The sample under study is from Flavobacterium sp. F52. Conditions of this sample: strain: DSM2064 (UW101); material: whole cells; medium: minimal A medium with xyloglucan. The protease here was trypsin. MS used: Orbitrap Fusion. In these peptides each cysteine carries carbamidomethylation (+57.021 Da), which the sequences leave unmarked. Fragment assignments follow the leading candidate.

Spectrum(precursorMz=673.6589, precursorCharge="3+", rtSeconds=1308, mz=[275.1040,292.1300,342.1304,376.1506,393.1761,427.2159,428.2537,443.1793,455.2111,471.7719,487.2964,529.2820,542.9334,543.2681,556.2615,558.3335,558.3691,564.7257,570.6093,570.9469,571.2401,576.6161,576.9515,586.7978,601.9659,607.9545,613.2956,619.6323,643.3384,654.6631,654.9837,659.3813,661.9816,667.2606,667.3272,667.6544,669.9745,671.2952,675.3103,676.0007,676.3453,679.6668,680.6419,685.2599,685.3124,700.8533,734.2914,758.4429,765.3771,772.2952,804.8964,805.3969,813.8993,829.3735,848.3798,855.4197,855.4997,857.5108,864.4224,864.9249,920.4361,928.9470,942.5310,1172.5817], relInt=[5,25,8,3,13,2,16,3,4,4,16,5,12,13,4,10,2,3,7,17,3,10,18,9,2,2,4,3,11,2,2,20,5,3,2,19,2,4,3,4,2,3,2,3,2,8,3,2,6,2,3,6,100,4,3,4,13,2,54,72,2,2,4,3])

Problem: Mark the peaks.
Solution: 487.2964 is y4 | 558.3335 is y5 +A | 659.3813 is y6 +T | 758.4429 is y7 +V | 855.4997 is y8 +P | 428.2537 is y8++ | 942.5310 is y9 +S | 471.7719 is y9++ | 529.2820 is y10++ +D | 1172.5817 is y11 +N(deam) | 586.7978 is y11++ | 643.3384 is y12++ +I | 700.8533 is y13++ +D | 765.3771 is y14++ +E | 813.8993 is y15++ +P | 542.9334 is y15+++ | 864.4224 is y16++ +T | 576.6161 is y16+++ | 292.1300 is b2 +YQ | 393.1761 is b3 +T | 734.2914 is b6 +PED | 804.8964 is y15-H2O++ | 805.3969 is y15-NH3++ | 855.4197 is y16-H2O++ | 275.1040 is b2-NH3 | 376.1506 is b3-NH3 | 829.3735 is b7-H2O | 667.6544 is parent-H2O+++ | 342.1304 is internal PED | 455.2111 is internal PEDI | 685.2599 is internal PEDIN(deam)D | 543.2681 is y15+++ 13C | 576.9515 is y16+++ 13C | 864.9249 is y16++ 13C

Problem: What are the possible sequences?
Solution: YQTPEDIN(deam)DSPVTAPSKR (99%)